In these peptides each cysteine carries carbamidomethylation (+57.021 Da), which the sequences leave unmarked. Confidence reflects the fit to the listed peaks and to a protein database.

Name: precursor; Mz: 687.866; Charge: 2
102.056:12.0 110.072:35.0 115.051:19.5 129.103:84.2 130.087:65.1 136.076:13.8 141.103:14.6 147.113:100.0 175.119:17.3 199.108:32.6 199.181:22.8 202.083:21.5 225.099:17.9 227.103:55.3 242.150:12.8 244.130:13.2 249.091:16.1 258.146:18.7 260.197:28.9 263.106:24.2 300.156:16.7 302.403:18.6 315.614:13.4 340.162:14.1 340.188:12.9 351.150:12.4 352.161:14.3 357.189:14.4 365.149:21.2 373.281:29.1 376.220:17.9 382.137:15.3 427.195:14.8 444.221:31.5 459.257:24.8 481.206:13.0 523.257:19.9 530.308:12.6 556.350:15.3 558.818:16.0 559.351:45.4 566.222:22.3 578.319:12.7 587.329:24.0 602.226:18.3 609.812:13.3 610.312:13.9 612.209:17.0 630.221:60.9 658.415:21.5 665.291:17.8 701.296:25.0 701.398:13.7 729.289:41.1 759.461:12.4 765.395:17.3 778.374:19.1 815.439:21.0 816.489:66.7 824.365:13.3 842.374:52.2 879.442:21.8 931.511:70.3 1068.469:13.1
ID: SNK[GG]DGTVGELLK
Match confidence: near certain, 99%
Chemical formula: C57H99N17O22
Share of listed intensity explained: 41%
Backbone bonds with an ion: 9 of 11
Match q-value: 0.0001
From protein: DNA replication ATP-dependent helicase/nuclease DNA2 (DNA2, P51530)
Species: Homo sapiens
Precursor neutral mass: 1373.717 Da
Marked peaks: 147.11 (y1), 260.20 (y2), 373.28 (y3), 559.35 (y5), 658.42 (y6), 759.46 (y7), 816.49 (y8), 931.51 (y9), 587.33 (y10(2+)), 202.08 (b2), 444.22 (b3), 129.10 (y1-H2O), 130.09 (y1-NH3), 578.32 (y10-H2O(2+)), 427.20 (b3-NH3), 258.15 (internal-GTV), 300.16 (internal-GEL), 102.06 (imm. E)

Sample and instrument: organism=Homo sapiens. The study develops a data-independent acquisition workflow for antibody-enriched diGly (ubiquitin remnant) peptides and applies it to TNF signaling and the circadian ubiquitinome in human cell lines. Recorded for this sample: strain: U2OS; material: cells; treatment: MG132 (proteasome inhibitor); dose: 10 µM; time: 4 h; medium: DMEM with 10% fetal bovine serum; extract: diGly (K-ε-GG) antibody enrichment; fraction: pool P1. Proteolytic enzyme: trypsin. The measurements used Q Exactive as the mass spectrometer and HCD for fragmentation.